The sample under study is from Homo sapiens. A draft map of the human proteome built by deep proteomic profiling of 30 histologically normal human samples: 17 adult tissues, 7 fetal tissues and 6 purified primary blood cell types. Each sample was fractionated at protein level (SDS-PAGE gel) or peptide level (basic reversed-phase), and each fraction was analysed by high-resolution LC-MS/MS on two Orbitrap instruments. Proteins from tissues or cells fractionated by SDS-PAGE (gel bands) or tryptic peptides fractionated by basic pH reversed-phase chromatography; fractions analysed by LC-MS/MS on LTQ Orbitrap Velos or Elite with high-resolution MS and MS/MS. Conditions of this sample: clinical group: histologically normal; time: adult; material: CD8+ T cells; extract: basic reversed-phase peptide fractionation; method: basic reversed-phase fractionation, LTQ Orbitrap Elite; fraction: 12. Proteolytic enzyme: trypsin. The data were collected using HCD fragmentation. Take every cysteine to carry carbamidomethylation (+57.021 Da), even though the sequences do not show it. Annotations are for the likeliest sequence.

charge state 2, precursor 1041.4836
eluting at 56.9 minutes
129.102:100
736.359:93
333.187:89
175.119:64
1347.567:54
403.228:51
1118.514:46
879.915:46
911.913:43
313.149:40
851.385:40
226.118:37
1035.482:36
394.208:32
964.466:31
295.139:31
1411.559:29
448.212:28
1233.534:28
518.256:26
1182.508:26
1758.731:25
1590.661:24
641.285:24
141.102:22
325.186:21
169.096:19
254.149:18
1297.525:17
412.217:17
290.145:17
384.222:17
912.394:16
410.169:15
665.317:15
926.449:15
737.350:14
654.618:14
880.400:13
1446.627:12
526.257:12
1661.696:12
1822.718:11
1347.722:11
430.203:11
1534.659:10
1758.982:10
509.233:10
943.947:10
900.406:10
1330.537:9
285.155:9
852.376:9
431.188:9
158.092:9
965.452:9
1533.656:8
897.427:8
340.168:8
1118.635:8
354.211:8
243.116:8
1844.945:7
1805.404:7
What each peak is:
736.359 y6
175.119 y1
403.228 y3
879.915 y17-CH4SO++
911.913 y17++
313.149 internal PAGS
851.385 y7
226.118 internal PAG
964.466 y8
518.256 y4
412.217 internal PAGSV
290.145 y2
665.317 y5
526.257 internal PAGSVN
158.092 y1-NH3
340.168 b3-NH3
354.211 internal KPAG
243.116 b2-NH3
ID: MKPAGSVNDM(ox)ALDAFDLDR
Confidence: high, 98%
Molecular formula: C87H140N24O31S2; Explained intensity: 37%; Bond coverage: 9 of 18; Species: Homo sapiens